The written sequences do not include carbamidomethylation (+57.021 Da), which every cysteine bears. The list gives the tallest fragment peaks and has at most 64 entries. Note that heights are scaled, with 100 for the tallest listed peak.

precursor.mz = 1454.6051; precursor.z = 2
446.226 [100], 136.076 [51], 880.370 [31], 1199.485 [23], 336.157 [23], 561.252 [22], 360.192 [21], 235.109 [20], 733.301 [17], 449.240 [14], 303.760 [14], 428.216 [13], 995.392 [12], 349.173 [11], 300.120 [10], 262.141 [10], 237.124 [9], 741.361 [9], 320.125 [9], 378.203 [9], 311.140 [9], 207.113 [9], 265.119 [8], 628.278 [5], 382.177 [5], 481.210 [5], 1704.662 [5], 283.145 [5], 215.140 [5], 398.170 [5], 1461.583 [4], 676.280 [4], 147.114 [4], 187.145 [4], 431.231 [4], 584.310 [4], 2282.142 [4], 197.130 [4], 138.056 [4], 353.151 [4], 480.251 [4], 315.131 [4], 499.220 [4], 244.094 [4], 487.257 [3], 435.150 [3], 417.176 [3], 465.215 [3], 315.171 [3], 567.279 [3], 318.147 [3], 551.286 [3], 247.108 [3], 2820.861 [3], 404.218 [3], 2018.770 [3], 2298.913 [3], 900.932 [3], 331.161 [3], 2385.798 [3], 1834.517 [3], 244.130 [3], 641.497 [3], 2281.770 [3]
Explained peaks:
147.114 y1
262.141 y2
349.173 y3
446.226 y4
561.252 y5
676.280 y6
733.301 y7
880.370 y8
995.392 y9
1199.485 y11
1461.583 y13
1704.662 y16
2018.770 y20
215.140 b2
378.203 b3
449.240 b4
244.130 y2-H2O
331.161 y3-H2O
428.216 y4-H2O
197.130 b2-H2O
360.192 b3-H2O
431.231 b4-H2O
741.361 b6-H2O
187.145 a2
207.113 int YA-CO
235.109 int YA
237.124 int TY-CO
244.094 int GGE
247.108 int TY-H2O
265.119 int TY
283.145 int YF-CO
300.120 int DPS
311.140 int YF
315.131 int GGEA
318.147 int TYA-H2O
320.125 int FDG
336.157 int TYA
382.177 int AYF
398.170 int YAY
435.150 int DGFD
499.220 int TYAY
136.076 Imm-Y
Interpretation: LTYAYFMGGEAGDAFDGFDFGDDPSDK
Certainty: near certain
Runners-up: n/a
Mods: none; Calculated mass: 2907.1858 Da; Precursor error: +3.4 ppm; Source protein: Fibrinogen gamma chain (FGG, F6W2Y1); Position in protein: 309-335; Taxon: Equus caballus; Precursor neutral mass: 2907.196 Da

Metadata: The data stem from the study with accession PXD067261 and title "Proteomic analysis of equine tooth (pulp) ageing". Sample origin: Equus caballus. Experimental condition: material: dental pulp of cheek tooth; extract: guanidine hydrochloride extract. Protein digestion was performed with trypsin. Instrument of acquisition: Q Exactive HF.